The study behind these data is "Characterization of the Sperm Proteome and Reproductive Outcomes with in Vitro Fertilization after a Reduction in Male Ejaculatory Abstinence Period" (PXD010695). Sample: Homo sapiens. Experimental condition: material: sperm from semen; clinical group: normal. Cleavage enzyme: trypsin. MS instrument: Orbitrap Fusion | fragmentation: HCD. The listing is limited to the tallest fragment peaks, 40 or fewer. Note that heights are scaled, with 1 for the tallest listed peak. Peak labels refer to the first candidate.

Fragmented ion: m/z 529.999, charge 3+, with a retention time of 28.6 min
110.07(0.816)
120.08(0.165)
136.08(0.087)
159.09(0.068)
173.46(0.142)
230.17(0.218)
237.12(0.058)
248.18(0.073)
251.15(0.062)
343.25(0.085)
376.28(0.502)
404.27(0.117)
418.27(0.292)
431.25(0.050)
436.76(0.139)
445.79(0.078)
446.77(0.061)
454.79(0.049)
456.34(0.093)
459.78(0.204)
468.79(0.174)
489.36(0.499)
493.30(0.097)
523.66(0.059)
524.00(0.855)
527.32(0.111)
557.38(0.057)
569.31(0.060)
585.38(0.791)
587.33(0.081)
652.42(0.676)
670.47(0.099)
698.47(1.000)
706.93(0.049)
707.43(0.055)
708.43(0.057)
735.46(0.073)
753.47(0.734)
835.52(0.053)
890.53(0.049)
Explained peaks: y1 +K(tmt) = 376.28 | y2 +L = 489.36 | y3 +Y = 652.42 | y4 +T = 753.47 | y5 +H = 890.53 | b1 +(tmt)-L = 343.25 | b2 +L = 456.34 | b3 +E = 585.38 | b4 +L = 698.47 | b5 +H = 835.52 | b5 2+ = 418.27 | b6 2+ +T = 468.79 | y4-H2O = 735.46 | y5-H2O 2+ = 436.76 | y6-H2O 2+ = 493.30 | b6-H2O 2+ = 459.78 | a3 = 557.38 | a4 = 670.47 | parent-H2O 3+ = 524.00 | int LH = 251.15 | imm H = 110.07 | imm Y = 136.08 | cleaved tag = 230.17
Match: (tmt)-LLELHTYLK(tmt) (confidence 99%)
Chemical formula: C70[13C]8H128N14[15N]2O18; Theoretical neutral mass: 1586.9802 Da; Matched intensity: 85%; Bonds covered: 8 of 8; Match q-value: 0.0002; Species: Homo sapiens; Neutral mass: 1586.975 Da